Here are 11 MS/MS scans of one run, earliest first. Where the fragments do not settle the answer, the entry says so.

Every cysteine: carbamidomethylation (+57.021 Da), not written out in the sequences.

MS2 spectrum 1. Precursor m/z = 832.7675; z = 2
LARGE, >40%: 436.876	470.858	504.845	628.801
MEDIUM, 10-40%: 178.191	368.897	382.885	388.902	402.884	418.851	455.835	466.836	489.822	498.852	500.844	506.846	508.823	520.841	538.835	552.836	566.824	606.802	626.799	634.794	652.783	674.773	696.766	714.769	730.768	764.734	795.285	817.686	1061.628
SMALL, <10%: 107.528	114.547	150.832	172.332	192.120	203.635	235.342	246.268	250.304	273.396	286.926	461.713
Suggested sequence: unknown

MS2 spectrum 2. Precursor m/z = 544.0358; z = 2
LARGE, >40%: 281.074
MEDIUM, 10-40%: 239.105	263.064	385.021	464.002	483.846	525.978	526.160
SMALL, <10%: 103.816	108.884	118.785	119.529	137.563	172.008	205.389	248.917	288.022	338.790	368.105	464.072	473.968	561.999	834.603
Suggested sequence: no confident match

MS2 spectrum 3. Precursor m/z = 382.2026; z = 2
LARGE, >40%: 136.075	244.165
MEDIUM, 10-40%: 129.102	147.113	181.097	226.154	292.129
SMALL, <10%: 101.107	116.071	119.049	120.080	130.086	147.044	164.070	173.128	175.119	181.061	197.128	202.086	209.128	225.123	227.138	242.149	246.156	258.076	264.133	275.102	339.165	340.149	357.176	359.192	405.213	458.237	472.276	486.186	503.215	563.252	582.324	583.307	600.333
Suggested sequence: unidentified

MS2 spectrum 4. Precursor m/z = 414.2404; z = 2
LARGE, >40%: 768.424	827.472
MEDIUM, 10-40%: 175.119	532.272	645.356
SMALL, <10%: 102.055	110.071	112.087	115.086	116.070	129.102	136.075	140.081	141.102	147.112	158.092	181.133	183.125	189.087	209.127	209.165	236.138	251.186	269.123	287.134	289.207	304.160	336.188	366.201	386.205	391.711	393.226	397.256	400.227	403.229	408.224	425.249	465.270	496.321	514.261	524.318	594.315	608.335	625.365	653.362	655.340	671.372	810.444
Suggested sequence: no reliable match

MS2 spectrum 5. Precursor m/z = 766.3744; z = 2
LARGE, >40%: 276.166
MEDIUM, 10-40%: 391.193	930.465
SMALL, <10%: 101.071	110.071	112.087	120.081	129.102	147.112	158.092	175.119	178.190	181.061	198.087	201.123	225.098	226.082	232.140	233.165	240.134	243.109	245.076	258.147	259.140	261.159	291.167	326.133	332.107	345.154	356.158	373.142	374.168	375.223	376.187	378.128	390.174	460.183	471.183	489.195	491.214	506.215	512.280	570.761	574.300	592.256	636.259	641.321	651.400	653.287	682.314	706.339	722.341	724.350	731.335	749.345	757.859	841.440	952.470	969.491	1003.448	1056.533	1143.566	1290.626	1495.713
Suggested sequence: unknown

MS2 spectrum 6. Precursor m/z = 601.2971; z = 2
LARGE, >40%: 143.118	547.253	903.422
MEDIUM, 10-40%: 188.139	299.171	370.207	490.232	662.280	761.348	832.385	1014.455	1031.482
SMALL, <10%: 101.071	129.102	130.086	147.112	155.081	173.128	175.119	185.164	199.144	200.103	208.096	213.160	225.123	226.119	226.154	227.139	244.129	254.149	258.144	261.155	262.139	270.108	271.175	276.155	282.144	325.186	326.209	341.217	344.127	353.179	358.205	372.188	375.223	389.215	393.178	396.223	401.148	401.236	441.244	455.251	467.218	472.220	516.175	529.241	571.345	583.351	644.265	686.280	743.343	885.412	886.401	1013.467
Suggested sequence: unidentified

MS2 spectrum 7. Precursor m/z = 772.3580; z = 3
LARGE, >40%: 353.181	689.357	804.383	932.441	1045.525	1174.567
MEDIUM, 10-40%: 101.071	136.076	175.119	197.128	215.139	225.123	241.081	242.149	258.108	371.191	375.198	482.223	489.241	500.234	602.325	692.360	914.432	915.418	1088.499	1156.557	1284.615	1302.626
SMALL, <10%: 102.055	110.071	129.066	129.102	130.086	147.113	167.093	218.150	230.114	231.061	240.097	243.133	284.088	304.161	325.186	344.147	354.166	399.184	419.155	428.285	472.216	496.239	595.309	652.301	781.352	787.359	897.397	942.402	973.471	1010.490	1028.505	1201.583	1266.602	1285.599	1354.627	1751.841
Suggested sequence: unidentified

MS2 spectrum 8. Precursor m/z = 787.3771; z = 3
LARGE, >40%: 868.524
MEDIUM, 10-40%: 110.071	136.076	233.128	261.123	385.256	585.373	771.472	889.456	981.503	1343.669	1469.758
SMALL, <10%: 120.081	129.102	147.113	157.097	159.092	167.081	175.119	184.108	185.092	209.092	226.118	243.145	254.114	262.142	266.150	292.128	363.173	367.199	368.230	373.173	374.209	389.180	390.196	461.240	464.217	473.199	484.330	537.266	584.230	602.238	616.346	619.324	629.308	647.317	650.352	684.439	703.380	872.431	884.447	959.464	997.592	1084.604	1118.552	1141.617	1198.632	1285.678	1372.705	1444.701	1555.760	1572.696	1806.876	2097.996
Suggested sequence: none found

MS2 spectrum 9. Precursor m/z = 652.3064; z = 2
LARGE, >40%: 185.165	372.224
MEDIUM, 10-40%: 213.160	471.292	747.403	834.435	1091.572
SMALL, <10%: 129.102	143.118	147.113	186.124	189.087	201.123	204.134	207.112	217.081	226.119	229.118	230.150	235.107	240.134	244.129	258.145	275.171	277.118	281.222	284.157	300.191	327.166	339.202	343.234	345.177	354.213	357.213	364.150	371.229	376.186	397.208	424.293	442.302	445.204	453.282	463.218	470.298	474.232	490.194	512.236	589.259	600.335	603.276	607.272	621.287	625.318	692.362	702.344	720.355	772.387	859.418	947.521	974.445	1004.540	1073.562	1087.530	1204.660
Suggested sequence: unassigned

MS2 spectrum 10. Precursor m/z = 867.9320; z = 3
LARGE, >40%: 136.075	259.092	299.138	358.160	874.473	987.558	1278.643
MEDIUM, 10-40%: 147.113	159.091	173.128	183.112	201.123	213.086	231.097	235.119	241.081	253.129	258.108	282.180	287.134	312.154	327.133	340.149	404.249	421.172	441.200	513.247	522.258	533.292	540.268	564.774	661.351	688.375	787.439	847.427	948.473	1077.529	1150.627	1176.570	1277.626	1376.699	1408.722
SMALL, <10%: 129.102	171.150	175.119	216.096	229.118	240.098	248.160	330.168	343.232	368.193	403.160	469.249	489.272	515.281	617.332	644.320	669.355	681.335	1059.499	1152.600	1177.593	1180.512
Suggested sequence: no reliable match

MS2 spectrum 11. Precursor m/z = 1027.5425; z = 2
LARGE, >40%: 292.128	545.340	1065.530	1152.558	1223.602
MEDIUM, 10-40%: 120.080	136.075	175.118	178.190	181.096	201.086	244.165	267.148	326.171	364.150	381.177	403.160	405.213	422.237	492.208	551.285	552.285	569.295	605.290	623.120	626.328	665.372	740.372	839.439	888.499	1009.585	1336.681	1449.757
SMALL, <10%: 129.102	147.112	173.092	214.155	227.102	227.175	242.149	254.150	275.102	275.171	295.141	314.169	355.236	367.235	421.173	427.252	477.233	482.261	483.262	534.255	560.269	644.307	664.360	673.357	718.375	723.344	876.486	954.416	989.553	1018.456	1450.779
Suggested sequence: no reliable match

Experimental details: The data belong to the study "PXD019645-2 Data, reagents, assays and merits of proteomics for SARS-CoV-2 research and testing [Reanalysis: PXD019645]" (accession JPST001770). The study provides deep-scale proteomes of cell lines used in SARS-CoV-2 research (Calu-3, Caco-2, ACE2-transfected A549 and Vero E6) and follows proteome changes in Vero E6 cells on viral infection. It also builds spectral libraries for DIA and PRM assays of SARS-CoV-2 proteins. Cell line proteomes, deep-scale with peptide fractionation; LC-MS/MS on an Orbitrap Fusion Lumos; reanalysed with MaxQuant. Digestion enzyme: trypsin. Spectra from Orbitrap Fusion Lumos.